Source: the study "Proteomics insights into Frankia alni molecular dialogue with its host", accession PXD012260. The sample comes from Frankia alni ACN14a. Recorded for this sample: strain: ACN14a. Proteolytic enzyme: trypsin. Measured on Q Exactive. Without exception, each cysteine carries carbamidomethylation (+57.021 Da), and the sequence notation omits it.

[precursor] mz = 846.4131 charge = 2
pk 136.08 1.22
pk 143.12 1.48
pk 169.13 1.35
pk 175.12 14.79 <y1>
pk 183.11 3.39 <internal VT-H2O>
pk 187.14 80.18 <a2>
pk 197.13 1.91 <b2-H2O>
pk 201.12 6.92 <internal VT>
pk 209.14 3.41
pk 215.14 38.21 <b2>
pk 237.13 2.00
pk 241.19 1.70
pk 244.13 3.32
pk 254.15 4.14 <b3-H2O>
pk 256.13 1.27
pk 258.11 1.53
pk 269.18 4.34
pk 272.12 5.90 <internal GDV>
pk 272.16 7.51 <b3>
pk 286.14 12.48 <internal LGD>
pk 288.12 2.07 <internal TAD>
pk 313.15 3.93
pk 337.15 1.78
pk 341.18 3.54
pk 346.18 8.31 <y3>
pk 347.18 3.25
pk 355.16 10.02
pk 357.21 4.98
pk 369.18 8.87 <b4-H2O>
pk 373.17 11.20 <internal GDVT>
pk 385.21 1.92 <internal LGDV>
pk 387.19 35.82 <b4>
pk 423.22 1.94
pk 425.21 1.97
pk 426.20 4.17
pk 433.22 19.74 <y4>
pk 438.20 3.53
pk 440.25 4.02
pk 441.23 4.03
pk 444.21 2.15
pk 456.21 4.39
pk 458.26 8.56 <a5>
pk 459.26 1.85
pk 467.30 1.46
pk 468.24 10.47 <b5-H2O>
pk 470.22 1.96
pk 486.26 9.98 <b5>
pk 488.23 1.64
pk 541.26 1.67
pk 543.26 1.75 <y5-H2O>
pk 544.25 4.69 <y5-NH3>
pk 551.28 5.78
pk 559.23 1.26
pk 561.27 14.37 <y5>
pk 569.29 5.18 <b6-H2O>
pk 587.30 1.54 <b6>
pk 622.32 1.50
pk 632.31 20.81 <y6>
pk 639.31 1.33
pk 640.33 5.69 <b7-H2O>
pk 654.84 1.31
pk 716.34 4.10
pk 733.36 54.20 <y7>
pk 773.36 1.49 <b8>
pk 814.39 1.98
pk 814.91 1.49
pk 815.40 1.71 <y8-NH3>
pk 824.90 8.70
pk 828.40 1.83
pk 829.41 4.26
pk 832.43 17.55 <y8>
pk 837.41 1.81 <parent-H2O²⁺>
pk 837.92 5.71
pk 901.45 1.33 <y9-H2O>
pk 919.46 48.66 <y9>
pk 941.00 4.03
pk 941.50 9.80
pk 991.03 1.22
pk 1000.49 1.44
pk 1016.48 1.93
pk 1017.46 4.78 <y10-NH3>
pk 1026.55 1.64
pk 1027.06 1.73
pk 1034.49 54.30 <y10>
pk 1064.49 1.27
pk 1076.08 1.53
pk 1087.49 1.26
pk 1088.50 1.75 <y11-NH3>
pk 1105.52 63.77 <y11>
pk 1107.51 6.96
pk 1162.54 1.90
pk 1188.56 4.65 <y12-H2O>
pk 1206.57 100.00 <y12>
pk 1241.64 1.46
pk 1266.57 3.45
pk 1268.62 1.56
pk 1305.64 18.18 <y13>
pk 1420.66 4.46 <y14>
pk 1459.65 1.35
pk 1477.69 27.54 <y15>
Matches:
1. TLGDVTADSVTAQSGNR: 99%
Modifications: none | Molecular formula: C67H114N22O29 | Precursor error: -0.3 ppm | Explained intensity: 82% | Source protein: UPF0182 protein FRAAL6027 (FRAAL6027, Q0RD23) | Location: 600-616 | Protein's organism: Frankia alni | Neutral mass: 1690.812 Da